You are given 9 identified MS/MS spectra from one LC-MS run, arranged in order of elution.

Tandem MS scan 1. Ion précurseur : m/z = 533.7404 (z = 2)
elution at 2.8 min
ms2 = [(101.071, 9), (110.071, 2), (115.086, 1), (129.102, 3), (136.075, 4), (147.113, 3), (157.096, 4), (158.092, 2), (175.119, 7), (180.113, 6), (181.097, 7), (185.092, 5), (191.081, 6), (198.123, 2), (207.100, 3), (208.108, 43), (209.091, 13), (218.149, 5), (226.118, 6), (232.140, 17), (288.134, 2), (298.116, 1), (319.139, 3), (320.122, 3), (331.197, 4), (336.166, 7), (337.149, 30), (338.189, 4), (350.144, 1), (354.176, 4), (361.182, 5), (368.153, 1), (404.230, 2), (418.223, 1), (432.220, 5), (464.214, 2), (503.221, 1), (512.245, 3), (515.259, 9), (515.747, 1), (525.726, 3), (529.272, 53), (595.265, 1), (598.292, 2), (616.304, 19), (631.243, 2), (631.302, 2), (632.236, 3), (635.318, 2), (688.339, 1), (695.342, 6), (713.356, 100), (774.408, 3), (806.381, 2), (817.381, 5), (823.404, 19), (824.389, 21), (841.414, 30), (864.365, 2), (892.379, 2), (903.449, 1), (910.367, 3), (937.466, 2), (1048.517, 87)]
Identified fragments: 175.119 y1, 338.189 y2, 595.265 y4, 910.367 y7, 632.236 b5, 892.379 b7, 158.092 y1-NH3, 864.365 a7, 136.075 imm Y
Candidate: RGEEC(cam)PYR [90%]

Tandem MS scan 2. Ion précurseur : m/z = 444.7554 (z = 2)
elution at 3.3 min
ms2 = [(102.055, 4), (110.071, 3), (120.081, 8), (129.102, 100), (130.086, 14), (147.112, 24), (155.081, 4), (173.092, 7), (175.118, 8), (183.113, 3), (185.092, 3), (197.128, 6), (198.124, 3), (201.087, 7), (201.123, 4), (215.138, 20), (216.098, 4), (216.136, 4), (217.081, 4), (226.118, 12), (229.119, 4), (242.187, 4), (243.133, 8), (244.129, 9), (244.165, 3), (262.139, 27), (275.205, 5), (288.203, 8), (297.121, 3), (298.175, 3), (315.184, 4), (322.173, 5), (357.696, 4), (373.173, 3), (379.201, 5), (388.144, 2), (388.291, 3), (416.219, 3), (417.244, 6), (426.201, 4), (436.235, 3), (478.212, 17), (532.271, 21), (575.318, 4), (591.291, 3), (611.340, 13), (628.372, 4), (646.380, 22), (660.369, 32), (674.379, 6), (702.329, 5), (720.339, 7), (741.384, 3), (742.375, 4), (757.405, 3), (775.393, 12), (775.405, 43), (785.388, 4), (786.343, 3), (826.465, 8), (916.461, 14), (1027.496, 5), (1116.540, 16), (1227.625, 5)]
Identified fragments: 147.112 y1, 275.205 y2, 388.291 y3, 646.380 y5, 775.405 y6, 243.133 b2, 129.102 y1-H2O, 130.086 y1-NH3, 628.372 y5-H2O, 315.184 y5-NH3²⁺, 757.405 y6-H2O, 379.201 y6-H2O²⁺, 215.138 a2, 436.235 precursor-NH3²⁺, 102.055 imm E
Candidate: LEEELKK [85%]; or IEEEIKK [10%]
These differ only by I and L, which have the same mass.

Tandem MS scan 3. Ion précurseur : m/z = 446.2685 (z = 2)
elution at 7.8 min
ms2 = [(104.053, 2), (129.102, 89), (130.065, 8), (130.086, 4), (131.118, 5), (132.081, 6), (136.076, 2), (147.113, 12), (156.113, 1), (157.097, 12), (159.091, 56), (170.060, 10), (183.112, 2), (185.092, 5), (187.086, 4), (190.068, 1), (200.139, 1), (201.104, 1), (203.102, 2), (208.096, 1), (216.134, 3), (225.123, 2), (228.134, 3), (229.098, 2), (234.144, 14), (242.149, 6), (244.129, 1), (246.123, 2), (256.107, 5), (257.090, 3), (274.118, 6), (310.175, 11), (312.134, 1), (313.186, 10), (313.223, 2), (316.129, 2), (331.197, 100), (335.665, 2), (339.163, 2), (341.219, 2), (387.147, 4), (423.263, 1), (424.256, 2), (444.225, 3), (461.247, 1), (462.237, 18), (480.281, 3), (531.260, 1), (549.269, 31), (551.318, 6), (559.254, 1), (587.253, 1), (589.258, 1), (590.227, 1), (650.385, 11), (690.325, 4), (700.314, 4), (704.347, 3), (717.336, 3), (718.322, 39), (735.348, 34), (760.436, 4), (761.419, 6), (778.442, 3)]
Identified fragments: 147.113 y1, 310.175 y2, 423.263 y3, 480.281 y4, 551.318 y5, 650.385 y6, 778.442 y7, 242.149 b2, 341.219 b3, 129.102 y1-H2O, 130.086 y1-NH3, 761.419 y7-NH3, 225.123 b2-NH3, 313.223 a3, 136.076 imm Y
Candidate: IQVAGIYK [90%]

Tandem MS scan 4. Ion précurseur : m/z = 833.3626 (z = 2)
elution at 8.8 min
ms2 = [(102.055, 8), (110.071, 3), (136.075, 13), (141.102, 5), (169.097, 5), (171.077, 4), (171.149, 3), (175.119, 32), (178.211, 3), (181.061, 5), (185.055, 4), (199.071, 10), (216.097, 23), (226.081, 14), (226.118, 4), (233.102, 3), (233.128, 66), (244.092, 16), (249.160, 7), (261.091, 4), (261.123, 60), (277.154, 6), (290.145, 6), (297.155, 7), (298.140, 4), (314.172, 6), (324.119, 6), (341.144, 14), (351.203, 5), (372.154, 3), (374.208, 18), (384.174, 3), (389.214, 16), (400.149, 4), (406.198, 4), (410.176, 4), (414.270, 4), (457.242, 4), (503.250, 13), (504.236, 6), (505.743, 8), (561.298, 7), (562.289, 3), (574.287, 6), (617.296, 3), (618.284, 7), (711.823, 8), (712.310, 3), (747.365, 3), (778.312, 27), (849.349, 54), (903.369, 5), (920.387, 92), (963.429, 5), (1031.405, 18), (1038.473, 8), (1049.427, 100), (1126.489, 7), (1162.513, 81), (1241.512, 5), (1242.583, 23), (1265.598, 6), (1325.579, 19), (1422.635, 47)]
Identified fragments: 175.119 y1, 290.145 y2, 389.214 y3, 504.236 y4, 618.284 y5, 778.312 y6, 849.349 y7, 920.387 y8, 1049.427 y9, 1162.513 y10, 1325.579 y11, 1422.635 y12, 711.823 y12²⁺, 244.092 b2, 341.144 b3, 617.296 b5, 903.369 y8-NH3, 226.081 b2-H2O, 324.119 b3-NH3, 1031.405 b9-NH3, 216.097 a2, 233.128 PY-CO internal, 249.160 YL-CO internal, 261.123 PY internal, 277.154 YL internal, 314.172 LEA internal, 374.208 PYL internal, 406.198 YLE internal, 503.250 EPYL internal, 574.287 PYLEA internal, 102.055 imm E, 136.075 imm Y
Candidate: NEPYLEAAC(cam)NDVDR [99%]

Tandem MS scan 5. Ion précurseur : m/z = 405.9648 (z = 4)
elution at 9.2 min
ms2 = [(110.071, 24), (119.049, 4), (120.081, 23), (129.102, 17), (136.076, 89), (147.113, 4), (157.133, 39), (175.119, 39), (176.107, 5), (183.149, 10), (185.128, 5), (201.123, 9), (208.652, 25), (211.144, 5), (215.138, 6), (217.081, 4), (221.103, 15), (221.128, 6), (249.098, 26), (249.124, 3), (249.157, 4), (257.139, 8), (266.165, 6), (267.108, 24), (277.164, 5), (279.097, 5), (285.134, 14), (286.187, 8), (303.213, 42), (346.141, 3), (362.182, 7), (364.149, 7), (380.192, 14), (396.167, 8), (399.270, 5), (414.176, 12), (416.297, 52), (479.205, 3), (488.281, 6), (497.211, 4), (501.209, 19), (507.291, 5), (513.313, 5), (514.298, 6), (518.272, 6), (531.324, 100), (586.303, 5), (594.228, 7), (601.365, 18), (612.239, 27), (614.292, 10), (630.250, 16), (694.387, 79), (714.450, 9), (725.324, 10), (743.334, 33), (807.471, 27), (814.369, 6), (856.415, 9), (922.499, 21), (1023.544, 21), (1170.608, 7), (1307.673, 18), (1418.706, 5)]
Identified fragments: 175.119 y1, 303.213 y2, 416.297 y3, 208.652 y3²⁺, 531.324 y4, 266.165 y4²⁺, 694.387 y5, 807.471 y6, 922.499 y7, 1023.544 y8, 1170.608 y9, 1307.673 y10, 185.128 b2, 814.369 b7, 286.187 y2-NH3, 399.270 y3-NH3, 513.313 y4-H2O, 514.298 y4-NH3, 1418.706 y11-H2O, 157.133 a2, 217.081 TD internal, 221.128 FT-CO internal, 249.098 EH-H2O internal, 249.124 FT internal, 257.139 HF-CO internal, 267.108 EH internal, 279.097 YD internal, 285.134 HF internal, 346.141 FTD-H2O internal, 362.182 LEH-H2O internal, 364.149 FTD internal, 380.192 LEH internal, 396.167 EHF-H2O internal, 414.176 EHF internal, 501.209 HFTD internal, 110.071 imm H, 120.081 imm F, 136.076 imm Y
Candidate: ALEHFTDLYDIKR [99%]

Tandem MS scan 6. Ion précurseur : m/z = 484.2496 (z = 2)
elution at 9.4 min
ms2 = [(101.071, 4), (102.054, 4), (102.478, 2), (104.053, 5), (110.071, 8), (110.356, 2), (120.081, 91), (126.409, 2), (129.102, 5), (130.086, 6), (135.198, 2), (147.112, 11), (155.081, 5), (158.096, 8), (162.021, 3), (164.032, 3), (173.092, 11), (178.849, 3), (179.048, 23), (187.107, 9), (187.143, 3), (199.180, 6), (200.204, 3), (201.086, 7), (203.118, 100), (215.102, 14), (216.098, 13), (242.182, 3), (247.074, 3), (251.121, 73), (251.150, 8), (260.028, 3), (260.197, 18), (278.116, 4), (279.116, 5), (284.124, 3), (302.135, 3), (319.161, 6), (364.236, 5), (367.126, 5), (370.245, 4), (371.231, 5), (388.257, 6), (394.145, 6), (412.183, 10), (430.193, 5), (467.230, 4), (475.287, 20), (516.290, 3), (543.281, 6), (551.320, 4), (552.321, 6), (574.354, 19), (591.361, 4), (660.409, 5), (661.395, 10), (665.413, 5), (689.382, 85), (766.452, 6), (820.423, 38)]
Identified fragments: 147.112 y1, 260.197 y2, 388.257 y3, 475.287 y4, 574.354 y5, 689.382 y6, 820.423 y7, 279.116 b2, 394.145 b3, 129.102 y1-H2O, 130.086 y1-NH3, 370.245 y3-H2O, 371.231 y3-NH3, 251.121 a2, 187.107 VS internal, 215.102 DV internal, 216.098 SQ internal, 247.074 MD internal, 284.124 DVS-H2O internal, 302.135 DVS internal, 430.193 DVSQ internal, 101.071 imm Q, 104.053 imm M, 120.081 imm F
Candidate: FMDVSQLK [99%]

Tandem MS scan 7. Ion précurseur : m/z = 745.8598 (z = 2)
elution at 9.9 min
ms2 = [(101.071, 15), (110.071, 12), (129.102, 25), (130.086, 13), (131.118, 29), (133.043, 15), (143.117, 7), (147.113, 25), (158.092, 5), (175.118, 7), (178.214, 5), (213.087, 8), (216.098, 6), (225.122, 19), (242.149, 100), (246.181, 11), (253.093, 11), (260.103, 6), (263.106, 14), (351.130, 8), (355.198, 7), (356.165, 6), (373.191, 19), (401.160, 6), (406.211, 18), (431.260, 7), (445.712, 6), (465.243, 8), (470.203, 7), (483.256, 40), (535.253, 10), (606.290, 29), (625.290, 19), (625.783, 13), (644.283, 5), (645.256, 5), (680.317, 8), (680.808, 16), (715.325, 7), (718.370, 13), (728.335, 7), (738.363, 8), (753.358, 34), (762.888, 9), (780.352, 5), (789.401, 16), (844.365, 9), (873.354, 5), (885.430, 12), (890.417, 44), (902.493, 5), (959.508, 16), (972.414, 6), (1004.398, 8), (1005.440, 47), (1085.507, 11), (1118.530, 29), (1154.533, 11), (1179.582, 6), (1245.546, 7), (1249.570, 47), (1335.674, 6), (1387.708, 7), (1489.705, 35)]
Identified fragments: 147.113 y1, 246.181 y2, 406.211 y3, 535.253 y4, 606.290 y5, 753.358 y6, 890.417 y7, 445.712 y7²⁺, 1005.440 y8, 1118.530 y9, 1249.570 y10, 625.290 y10²⁺, 242.149 b2, 373.191 b3, 738.363 b6, 885.430 b7, 1085.507 b9, 1245.546 b10, 129.102 y1-H2O, 130.086 y1-NH3, 680.317 y11-H2O²⁺, 680.808 y11-NH3²⁺, 225.122 b2-NH3, 356.165 b3-NH3, 253.093 DH internal, 101.071 imm Q, 110.071 imm H, 133.043 imm C(cam)
Candidate: LQMLDHFAEC(cam)VK [99%]

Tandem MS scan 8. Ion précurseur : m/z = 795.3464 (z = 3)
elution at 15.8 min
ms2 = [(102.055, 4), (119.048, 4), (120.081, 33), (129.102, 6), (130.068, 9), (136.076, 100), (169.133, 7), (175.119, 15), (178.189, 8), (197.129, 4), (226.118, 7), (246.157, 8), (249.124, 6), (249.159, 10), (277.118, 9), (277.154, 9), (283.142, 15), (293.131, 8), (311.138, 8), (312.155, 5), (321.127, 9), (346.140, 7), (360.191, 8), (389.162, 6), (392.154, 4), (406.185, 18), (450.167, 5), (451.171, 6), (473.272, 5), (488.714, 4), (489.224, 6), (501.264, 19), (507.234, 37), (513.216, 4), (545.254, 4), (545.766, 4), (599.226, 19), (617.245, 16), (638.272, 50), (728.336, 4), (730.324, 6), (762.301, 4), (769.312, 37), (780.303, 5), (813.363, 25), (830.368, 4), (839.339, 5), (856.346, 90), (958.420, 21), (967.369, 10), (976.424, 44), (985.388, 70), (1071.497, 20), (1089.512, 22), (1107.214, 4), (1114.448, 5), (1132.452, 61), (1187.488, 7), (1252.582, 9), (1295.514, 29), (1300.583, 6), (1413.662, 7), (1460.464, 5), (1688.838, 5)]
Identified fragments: 175.119 y1, 246.157 y2, 406.185 y3, 507.234 y4, 638.272 y5, 769.312 y6, 856.346 y7, 985.388 y8, 1132.452 y9, 1295.514 y10, 617.245 b5, 813.363 b7, 976.424 b8, 488.714 b8²⁺, 1089.512 b9, 545.254 b9²⁺, 1252.582 b10, 389.162 y3-NH3, 489.224 y4-H2O, 967.369 y8-H2O, 1114.448 y9-H2O, 599.226 b5-H2O, 958.420 b8-H2O, 1071.497 b9-H2O, 102.055 a1, 169.133 PV-CO internal, 197.129 PV internal, 249.124 FE-CO internal, 249.159 YL-CO internal, 277.118 FE internal, 277.154 YL internal, 283.142 YF-CO internal, 311.138 YF internal, 312.155 DPV internal, 360.191 PVY internal, 451.171 SMMT internal, 473.272 PVYL internal, 120.081 imm F, 136.076 imm Y
Candidate: EEDKDPVYLYFESMMTC(cam)AR [99%]

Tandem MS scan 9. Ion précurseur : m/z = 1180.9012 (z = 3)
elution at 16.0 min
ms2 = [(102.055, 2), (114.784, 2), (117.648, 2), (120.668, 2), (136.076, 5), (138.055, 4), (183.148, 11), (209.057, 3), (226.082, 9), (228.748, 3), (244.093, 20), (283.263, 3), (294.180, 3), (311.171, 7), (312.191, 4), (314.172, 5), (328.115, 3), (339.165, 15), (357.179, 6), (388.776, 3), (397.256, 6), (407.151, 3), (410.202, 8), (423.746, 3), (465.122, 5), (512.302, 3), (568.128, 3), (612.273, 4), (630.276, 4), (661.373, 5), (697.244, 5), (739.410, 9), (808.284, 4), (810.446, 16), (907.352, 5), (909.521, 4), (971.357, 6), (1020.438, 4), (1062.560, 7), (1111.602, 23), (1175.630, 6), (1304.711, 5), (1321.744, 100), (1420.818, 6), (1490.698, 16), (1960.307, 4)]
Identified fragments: 397.256 y3, 739.410 y6, 810.446 y7, 909.521 y8, 1111.602 y10, 1321.744 y12, 661.373 y12²⁺, 1420.818 y13, 244.093 b2, 357.179 b3, 630.276 b6, 1304.711 y12-NH3, 226.082 b2-H2O, 339.165 b3-H2O, 410.202 b4-H2O, 612.273 b6-H2O, 907.352 b8-NH3, 1020.438 b9-NH3, 102.055 a1, 294.180 PIT-H2O internal, 312.191 PIT internal, 136.076 imm Y
Candidate: ENLASDMYLISQM(ox)DSDQYVPITTVANLDHIK [85%]; or ENLASDM(ox)YLISQMDSDQYVPITTVANLDHIK [5%]
The fragments leave the site open.

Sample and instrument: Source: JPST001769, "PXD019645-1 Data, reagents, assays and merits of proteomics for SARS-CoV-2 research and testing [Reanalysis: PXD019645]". Digest: trypsin. For these measurements the instrument was Orbitrap Fusion Lumos.